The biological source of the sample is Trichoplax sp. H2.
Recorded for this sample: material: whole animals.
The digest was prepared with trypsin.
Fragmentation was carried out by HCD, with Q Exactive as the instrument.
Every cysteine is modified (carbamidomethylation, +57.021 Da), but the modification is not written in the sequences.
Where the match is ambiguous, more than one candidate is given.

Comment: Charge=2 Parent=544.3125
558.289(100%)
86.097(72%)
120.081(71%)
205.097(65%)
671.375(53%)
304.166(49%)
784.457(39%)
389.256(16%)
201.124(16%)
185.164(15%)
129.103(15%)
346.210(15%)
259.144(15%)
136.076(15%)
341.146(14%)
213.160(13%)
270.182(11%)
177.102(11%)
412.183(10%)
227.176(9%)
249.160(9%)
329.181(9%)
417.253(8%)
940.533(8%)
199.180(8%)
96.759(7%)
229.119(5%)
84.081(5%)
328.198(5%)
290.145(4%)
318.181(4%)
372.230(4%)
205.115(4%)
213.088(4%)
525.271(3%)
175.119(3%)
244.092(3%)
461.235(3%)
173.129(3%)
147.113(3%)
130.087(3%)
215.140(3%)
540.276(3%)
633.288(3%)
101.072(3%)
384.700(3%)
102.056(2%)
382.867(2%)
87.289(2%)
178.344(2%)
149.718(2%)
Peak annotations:
84.08  K-NH3 immonium
86.10  L/I immonium
101.07  Q immonium
120.08  F immonium
129.10  y1-H2O
130.09  y1-NH3
147.11  y1
177.10  a2
185.16  internal-VI-CO
199.18  internal-IL-CO
201.12  y2-NH3
205.10  b2
213.09  internal-PD
213.16  internal-VI
227.18  internal-IL
244.09  internal-DQ
270.18  internal-GVI
304.17  b3
328.20  y3-H2O
329.18  y3-NH3
341.15  internal-PDQ
346.21  y3
389.26  a4
412.18  internal-PDQA
417.25  b4
461.24  y4
540.28  y5-H2O
558.29  y5
671.38  y6
784.46  y7
Ranked matches:
1) FGVILPDQAK [almost certain, 99%]
Mass error: +2.8 ppm
Share of listed intensity explained: 86%
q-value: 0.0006
Protein match: S-formylglutathione hydrolase (TRIADDRAFT_20067, B3RKR2)
Location: 34-43
Measured neutral mass: 1086.610 Da
Order taken from the database: F1-G2, Q8-A9